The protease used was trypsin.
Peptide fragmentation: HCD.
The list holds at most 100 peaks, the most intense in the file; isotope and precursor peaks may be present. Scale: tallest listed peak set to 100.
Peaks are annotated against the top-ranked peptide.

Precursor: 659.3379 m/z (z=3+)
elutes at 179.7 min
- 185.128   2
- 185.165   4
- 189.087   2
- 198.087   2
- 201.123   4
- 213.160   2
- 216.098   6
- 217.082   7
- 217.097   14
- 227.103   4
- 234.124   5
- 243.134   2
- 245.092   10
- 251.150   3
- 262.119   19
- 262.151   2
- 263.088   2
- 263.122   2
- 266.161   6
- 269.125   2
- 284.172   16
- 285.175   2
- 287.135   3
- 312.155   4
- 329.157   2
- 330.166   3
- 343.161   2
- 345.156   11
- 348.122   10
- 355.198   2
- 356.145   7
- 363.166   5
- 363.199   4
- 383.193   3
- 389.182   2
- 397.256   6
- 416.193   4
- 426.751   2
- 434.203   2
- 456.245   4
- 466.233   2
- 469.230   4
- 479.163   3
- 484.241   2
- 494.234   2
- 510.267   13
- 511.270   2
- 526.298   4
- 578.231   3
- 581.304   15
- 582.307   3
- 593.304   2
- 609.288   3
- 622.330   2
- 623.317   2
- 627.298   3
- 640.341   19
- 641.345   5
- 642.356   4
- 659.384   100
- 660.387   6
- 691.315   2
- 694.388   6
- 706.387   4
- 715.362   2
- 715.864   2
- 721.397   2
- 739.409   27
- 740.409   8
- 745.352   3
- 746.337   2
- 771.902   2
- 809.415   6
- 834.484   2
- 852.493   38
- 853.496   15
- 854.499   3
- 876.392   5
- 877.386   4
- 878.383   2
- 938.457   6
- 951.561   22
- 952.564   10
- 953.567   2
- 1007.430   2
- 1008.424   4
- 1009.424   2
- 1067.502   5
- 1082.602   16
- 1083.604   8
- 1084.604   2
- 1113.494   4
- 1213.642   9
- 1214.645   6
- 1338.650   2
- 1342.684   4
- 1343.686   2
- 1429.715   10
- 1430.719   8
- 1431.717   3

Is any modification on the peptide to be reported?
The answer is no.

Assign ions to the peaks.
185.128 [int. AI] | 185.165 [int. VL-CO] | 189.087 [int. SE-CO] | 198.087 [int. NT-H2O] | 201.123 [int. IS] | 213.160 [int. VL] | 216.098 [int. NT] | 217.082 [int. SE] | 234.124 [a2] | 243.134 [int. EL] | 245.092 [b2-NH3] | 251.150 [int. LH] | 262.119 [b2] | 263.088 [int. MM] | 263.122 [b2 13C] | 266.161 [y2-H2O] | 269.125 [int. NTA-H2O] | 284.172 [y2] | 285.175 [y2 13C] | 287.135 [int. NTA] | 312.155 [int. ISE-H2O] | 330.166 [int. ISE] | 343.161 [int. VNE] | 345.156 [b3-H2O] | 348.122 [int. SEM] | 363.166 [b3] | 397.256 [y3] | 416.193 [b4-H2O] | 426.751 [y7^2] | 434.203 [b4] | 456.245 [int. LVNE] | 479.163 [int. SEMM] | 494.234 [int. NELH] | 526.298 [y4] | 622.330 [y5-H2O] | 623.317 [y5-NH3] | 640.341 [y5] | 641.345 [y5 13C] | 715.362 [y12^2] | 715.864 [y12^2 13C] | 721.397 [y6-H2O] | 739.409 [y6] | 740.409 [y6 13C] | 745.352 [b7-H2O] | 746.337 [b7-NH3] | 771.902 [y13^2] | 834.484 [y7-H2O] | 852.493 [y7] | 853.496 [y7 13C] | 854.499 [y7 13C2] | 876.392 [b8-H2O] | 951.561 [y8] | 952.564 [y8 13C] | 953.567 [y8 13C2] | 1007.430 [b9-H2O] | 1008.424 [b9-NH3] | 1009.424 [b9-NH3 13C] | 1082.602 [y9] | 1083.604 [y9 13C] | 1084.604 [y9 13C2] | 1213.642 [y10] | 1214.645 [y10 13C] | 1342.684 [y11] | 1343.686 [y11 13C] | 1429.715 [y12] | 1430.719 [y12 13C] | 1431.717 [y12 13C2]

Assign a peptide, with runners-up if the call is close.
FNTAISEMMVLVNELHK
Match confidence: very high
Probable co-eluting peptide: GLPEEISALEEDLAFTSR, 3+, precursor 659.66. Ions: 262.151 [y2] | 363.199 [y3] | 510.267 [y4] | 581.304 [y5] | 694.388 [y6] | 809.415 [y7] | 938.457 [y8] | 1067.502 [y9] | 1338.650 [y12]